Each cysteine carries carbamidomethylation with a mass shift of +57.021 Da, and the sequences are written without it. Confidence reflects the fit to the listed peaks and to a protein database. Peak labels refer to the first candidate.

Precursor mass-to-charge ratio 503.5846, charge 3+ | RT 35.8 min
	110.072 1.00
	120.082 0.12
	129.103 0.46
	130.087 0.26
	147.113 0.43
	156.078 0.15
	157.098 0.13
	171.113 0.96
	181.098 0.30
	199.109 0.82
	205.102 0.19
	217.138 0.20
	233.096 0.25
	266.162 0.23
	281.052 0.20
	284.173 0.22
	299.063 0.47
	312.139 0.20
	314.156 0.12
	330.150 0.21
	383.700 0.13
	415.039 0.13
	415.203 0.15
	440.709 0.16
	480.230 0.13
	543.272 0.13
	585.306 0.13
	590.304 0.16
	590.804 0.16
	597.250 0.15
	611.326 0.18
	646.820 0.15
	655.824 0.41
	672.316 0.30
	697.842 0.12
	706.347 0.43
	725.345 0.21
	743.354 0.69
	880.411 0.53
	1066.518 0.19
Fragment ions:
mz,ion
147.113,y1
284.173,y2
543.272,y4
672.316,y5
743.354,y6
880.411,y7
440.709,y7++
1066.518,y9
590.304,y10++
655.824,y11++
706.347,y12++
199.109,b2
330.150,b3
383.700,b7++
129.103,y1-H2O
130.087,y1-NH3
266.162,y2-H2O
725.345,y6-H2O
646.820,y11-H2O++
181.098,b2-H2O
312.139,b3-H2O
611.326,b6-H2O
171.113,a2
205.102,int TM-CO
233.096,int TM
110.072,imm(H)
590.804,y10++ isotope
Rank 1: PTMLSVHAEQMHK, almost certain, 99%
Modifications: none
Error: +2.9 ppm
Intensity explained: 81%
Backbone bonds with an ion: 10 of 12
Protein's organism: Homo sapiens
Measured neutral mass: 1507.732 Da
Stretches of unproven order: S5-V6, Q10-M11

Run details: Material from Homo sapiens was analysed. Fragmentation technique: HCD.